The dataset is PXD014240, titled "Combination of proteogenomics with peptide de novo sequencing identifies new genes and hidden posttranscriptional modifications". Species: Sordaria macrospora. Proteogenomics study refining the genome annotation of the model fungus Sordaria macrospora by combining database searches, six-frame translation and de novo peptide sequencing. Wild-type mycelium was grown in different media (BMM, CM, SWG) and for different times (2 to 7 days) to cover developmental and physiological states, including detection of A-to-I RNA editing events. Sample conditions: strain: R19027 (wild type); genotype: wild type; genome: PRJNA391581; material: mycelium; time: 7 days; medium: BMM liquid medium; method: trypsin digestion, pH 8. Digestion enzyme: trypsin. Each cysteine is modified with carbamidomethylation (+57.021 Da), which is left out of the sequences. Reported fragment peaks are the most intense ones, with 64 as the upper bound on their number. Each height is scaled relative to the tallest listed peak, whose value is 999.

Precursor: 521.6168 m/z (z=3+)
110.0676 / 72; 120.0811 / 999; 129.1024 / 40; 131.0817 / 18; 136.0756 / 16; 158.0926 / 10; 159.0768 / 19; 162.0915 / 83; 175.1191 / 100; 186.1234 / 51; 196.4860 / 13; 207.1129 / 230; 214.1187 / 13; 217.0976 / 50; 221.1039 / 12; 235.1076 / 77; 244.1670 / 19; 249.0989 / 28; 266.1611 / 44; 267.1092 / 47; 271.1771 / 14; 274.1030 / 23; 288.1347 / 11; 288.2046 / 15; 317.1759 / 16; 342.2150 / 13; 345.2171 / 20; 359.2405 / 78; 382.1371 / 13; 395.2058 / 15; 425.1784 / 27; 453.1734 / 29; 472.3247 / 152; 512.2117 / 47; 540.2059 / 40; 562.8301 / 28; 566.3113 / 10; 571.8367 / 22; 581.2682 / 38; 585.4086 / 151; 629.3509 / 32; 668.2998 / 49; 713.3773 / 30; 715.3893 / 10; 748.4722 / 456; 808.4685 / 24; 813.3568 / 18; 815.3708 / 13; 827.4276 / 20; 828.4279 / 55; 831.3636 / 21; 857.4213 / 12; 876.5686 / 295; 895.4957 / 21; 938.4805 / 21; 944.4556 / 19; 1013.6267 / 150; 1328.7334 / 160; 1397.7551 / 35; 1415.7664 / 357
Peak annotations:
| m/z | ion |
|---|---|
| 175.1191 | y1 |
| 288.2046 | y2 |
| 359.2405 | y3 |
| 472.3247 | y4 |
| 585.4086 | y5 |
| 748.4722 | y6 |
| 876.5686 | y7 |
| 1013.6267 | y8 |
| 571.8367 | y9(2+) |
| 629.3509 | y10(2+) |
| 1328.7334 | y11 |
| 1415.7664 | y12 |
| 235.1076 | b2 |
| 815.3708 | b7 |
| 158.0926 | y1-NH3 |
| 271.1771 | y2-NH3 |
| 342.2150 | y3-NH3 |
| 562.8301 | y9-H2O(2+) |
| 1397.7551 | y12-H2O |
| 217.0976 | b2-H2O |
| 288.1347 | b3-H2O |
| 207.1129 | a2 |
| 131.0817 | int. SA-CO |
| 159.0768 | int. SA |
| 249.0989 | int. EH-H2O |
| 266.1611 | int. HK |
| 267.1092 | int. EH |
| 274.1030 | int. SAD |
| 382.1371 | int. DEH |
| 395.2058 | int. EHK |
| 453.1734 | int. ADEH |
| 120.0811 | Imm-F |
| 136.0756 | Imm-Y |
Assignment: FSADEHKYILAIR
Confidence in the match: 0.99
Mods: none
Elemental formula: C72H111N19O20
Calculated mass: 1561.8253 Da
Matched intensity: 82%
Bonds covered: 12 of 12
From protein: Carnitine O-acetyltransferase, mitochondrial (SMACR_01845, A0A8S9A5W8)
Organism: Sordaria macrospora
Order taken from the database: none